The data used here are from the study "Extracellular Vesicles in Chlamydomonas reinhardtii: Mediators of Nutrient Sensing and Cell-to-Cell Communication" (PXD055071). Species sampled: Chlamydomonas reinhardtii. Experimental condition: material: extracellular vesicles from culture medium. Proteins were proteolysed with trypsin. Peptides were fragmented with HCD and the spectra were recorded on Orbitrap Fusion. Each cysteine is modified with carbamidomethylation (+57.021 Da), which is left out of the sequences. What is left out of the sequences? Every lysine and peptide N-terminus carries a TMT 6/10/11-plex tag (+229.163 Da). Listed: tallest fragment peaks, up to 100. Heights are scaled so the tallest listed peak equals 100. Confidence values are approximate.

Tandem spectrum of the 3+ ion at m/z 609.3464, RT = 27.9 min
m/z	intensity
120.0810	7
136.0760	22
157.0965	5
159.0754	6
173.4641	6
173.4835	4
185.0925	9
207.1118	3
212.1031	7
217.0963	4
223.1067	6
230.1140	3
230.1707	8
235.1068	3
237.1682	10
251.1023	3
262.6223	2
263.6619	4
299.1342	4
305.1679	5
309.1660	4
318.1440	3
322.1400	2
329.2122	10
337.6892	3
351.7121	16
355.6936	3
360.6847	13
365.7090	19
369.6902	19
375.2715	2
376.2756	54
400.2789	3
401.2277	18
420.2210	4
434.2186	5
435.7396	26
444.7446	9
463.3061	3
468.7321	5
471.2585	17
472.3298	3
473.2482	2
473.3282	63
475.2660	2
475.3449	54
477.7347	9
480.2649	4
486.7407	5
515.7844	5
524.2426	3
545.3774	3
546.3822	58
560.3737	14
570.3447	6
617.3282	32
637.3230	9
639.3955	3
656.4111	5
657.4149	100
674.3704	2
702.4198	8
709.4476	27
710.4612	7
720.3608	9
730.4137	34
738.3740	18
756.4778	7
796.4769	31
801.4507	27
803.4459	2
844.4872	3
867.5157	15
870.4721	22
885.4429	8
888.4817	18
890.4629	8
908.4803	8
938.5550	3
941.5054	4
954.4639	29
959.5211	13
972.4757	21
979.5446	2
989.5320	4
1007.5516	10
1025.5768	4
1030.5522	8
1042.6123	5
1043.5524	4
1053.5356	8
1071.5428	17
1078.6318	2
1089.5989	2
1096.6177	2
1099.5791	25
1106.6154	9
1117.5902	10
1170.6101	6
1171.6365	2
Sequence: GLCGIASAASYAVK
Reliability: high, 99%
Not ruled out: none
Modifications: only the fixed ones
Theoretical neutral mass: 1825.0174 Da
Precursor error: +0.0 ppm
Bond coverage: 11 of 13
From protein: Granulins domain-containing protein (CHLRE_05g247851v5, A8I5R9)
Taxon: Chlamydomonas reinhardtii
Peak annotations: 136.0760 Imm-Y, 212.1031 int(ASA-H2O), 230.1140 int(ASA), 230.1707 whole tag, 322.1400 int(ASY), 376.2756 y1, 400.2789 b2, 475.3449 y2, 546.3822 y3, 617.3282 b4, 702.4198 a5, 709.4476 y4, 730.4137 b5, 796.4769 y5, 801.4507 b6, 867.5157 y6, 870.4721 b7-H2O, 888.4817 b7, 938.5550 y7, 941.5054 b8-H2O, 959.5211 b8, 1025.5768 y8, 1030.5522 b9, 1089.5989 a10, 1096.6177 y9, 1099.5791 b10-H2O, 1117.5902 b10